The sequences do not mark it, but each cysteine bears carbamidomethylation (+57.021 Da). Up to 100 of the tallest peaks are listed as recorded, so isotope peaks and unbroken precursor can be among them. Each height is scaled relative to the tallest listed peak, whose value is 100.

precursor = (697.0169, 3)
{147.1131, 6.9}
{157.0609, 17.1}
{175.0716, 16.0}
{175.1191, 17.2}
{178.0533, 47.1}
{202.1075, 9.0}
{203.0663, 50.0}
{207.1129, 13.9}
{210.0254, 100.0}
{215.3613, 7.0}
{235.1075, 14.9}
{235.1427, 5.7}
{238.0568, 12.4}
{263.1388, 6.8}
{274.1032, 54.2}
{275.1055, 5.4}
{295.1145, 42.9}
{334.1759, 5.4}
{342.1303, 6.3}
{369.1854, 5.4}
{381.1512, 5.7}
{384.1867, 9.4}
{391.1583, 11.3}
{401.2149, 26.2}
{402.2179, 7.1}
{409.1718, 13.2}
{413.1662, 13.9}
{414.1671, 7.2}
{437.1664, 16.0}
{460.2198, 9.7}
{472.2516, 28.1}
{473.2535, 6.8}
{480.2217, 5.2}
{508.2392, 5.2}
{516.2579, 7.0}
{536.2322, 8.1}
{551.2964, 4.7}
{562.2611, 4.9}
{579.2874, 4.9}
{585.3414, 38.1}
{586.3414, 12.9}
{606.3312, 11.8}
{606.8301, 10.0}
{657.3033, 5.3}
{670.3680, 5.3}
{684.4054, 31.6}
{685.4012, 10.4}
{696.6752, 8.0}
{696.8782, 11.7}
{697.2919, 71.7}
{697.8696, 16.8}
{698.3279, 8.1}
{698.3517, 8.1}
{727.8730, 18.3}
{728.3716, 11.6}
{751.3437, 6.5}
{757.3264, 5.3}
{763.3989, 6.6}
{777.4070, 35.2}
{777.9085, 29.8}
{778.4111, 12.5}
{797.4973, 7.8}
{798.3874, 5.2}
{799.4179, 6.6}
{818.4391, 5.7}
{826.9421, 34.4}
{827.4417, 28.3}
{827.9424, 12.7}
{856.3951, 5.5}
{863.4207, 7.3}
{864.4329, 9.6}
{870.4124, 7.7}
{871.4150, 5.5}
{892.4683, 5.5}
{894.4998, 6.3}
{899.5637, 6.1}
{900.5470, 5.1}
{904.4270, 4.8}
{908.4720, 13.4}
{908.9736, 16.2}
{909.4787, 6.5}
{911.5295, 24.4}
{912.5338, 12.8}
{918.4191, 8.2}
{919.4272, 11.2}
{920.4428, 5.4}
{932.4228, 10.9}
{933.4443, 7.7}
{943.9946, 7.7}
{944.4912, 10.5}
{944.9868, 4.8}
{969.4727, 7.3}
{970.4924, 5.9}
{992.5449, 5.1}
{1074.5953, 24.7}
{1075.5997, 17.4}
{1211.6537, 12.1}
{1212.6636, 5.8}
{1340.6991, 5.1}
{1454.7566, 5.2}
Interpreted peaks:
mz,ion
175.1191,y1
401.2149,y3
472.2516,y4
585.3414,y5
684.4054,y6
911.5295,y8
1074.5953,y9
1211.6537,y10
606.3312,y10++
1340.6991,y11
727.8730,y12++
777.4070,y13++
826.9421,y14++
908.4720,y15++
943.9946,y16++
203.0663,b2
274.1032,b3
437.1664,b4
536.2322,b5
384.1867,y3-NH3
894.4998,y8-NH3
175.0716,a2
409.1718,a4
508.2392,a5
207.1129,int AY-CO
235.1075,int AY
235.1427,int YV-CO
263.1388,int YV
334.1759,int AYV
381.1512,int NEH
480.2217,int VNEH
275.1055,b3 M+1
402.2179,y3 M+1
473.2535,y4 M+1
586.3414,y5 M+1
606.8301,y10++ M+1
728.3716,y12++ M+1
777.9085,y13++ M+1
778.4111,y13++ M+2
827.4417,y14++ M+1
827.9424,y14++ M+2
908.9736,y15++ M+1
909.4787,y15++ M+2
912.5338,y8 M+1
944.4912,y16++ M+1
944.9868,y16++ M+2
1075.5997,y9 M+1
1212.6636,y10 M+1
Sequence: SDAYVVNEHYNIVLAPER 99%
Precursor mass error: +0.6 ppm
Intensity explained: 55%
Cleavages seen: 14 of 17
Species: Ectocarpus siliculosus

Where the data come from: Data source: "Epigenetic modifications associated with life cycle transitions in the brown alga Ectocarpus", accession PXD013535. Sample: Ectocarpus siliculosus. Sample conditions: strain: Ec32; material: histones from isolated nuclei; extract: acid-extracted histones, SDS-PAGE gel band, protease digest. Protease for the digest: trypsin. The mass spectrometer used was Q Exactive HF-X, with HCD as the fragmentation method.